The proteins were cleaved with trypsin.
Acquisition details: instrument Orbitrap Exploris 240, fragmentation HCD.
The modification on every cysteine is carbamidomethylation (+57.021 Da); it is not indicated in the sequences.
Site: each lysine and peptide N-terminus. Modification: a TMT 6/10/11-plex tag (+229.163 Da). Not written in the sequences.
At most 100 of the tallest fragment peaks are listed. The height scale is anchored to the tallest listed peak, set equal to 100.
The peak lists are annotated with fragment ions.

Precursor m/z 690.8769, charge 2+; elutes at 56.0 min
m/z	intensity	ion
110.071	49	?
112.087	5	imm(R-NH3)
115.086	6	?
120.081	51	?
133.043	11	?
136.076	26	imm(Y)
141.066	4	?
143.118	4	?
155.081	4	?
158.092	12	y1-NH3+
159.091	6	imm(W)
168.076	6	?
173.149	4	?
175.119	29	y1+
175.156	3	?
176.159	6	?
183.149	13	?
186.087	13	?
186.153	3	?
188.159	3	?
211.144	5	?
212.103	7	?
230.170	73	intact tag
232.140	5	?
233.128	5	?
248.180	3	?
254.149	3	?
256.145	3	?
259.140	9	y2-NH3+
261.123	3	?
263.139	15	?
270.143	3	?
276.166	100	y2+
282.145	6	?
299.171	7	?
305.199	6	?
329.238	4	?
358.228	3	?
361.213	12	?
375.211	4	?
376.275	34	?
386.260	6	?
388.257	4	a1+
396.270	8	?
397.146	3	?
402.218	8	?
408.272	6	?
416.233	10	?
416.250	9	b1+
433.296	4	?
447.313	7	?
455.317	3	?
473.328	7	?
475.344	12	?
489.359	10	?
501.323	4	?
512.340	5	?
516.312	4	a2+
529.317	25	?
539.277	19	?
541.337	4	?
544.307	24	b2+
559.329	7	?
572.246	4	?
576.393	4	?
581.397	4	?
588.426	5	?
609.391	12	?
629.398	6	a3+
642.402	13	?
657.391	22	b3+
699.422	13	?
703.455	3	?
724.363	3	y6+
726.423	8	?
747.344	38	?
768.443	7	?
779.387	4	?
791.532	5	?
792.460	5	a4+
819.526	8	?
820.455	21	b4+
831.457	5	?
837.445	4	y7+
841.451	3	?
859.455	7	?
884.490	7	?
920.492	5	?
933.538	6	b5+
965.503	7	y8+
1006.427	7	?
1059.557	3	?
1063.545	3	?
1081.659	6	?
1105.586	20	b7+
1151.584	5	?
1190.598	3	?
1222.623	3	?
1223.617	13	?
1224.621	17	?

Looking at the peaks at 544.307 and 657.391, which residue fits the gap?
The difference is 113.084, which corresponds to leucine or isoleucine (L/I), residue mass 113.084.

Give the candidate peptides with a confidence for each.
WQLYIGDTR, high, 99%

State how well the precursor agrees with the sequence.
Error -0.6 ppm vs. calculated m/z 690.8773.

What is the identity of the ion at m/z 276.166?
The signal at m/z 276.166 is annotated y2+: the last 2 residues (TR), charge 1+.

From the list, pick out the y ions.
y1, y2, y6, y7 and y8.

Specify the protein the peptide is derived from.
Glycine N-methyltransferase (Gnmt, Q9QXF8), residues 31 to 39 (shared; other genes: 1).